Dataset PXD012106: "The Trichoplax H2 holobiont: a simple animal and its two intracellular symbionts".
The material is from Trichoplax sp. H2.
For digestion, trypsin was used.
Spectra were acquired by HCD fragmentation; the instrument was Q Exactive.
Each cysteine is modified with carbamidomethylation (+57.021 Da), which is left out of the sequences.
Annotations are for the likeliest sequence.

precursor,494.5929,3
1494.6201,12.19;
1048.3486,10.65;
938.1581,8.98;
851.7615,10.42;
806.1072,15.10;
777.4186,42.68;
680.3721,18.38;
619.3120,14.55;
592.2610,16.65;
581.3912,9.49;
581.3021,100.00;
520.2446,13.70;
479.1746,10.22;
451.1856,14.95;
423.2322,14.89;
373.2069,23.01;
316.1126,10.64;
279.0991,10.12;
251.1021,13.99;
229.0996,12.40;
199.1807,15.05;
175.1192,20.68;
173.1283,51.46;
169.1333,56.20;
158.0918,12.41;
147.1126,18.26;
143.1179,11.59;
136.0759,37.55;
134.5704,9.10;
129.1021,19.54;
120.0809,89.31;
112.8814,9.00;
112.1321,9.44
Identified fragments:
581.3021	y5
120.0809	imm F
777.4186	y7
136.0759	imm Y
175.1192	y1
680.3721	y6
592.2610	b5
423.2322	y3
251.1021	int(DY-CO)
158.0918	y1-NH3
316.1126	int(AED)
479.1746	int(AEDY)
279.0991	int(DY)
Top candidate: IAEDYIPVSATFR - 99%
Chemical formula: C68H104N16O21
Calculated monoisotopic mass: 1480.7562 Da
Precursor mass error: +0.5 ppm
Intensity explained: 54%
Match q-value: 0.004
Residues the ladder does not order: I1-Y5, S9-A10, T11-F12